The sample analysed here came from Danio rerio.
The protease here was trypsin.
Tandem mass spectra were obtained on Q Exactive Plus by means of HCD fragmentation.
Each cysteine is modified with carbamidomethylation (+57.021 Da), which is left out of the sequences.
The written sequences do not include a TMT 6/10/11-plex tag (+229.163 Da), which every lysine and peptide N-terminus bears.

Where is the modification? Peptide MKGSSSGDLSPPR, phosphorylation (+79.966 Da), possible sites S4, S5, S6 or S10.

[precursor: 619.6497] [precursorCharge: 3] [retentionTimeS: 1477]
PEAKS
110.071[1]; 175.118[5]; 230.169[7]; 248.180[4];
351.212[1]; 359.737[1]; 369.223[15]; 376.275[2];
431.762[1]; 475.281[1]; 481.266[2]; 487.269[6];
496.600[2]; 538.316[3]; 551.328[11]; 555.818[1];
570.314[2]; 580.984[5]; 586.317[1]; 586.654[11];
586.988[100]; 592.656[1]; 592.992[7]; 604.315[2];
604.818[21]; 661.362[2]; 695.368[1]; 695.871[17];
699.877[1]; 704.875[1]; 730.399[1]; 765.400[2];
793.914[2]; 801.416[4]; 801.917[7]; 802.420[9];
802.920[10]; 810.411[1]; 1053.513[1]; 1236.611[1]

A fit to b(8)^2 at 604.818 and b(9)^2 at 661.362 is obtained with S10 and not with S6. b(5)^2 at 475.281, b(8)^2 at 604.818 and b(9)^2 at 661.362: consistent with S10, not with S5. The fragment evidence, b(5)^2 at 475.281, b(8)^2 at 604.818 and b(9)^2 at 661.362, agrees with S10 but not with S4. The modification is assigned to S10: MKGSSSGDLS[Phospho]PPR.

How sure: confident
Peak assignments: y(1) = 175.12; y(3) = 369.22; b(2)^2 = 359.74; b(4)^2 = 431.76; b(5)^2 = 475.28; b(8)^2 = 604.82; b(9)^2 = 661.36; y(3)-H2O = 351.21; y(5)-H3PO4 = 551.33; y(8)-H3PO4 = 810.41; y(12)-H3PO4^2 = 699.88; b(10)-H3PO4^2 = 695.87; prec-H3PO4^3 = 586.99; intact tag = 230.17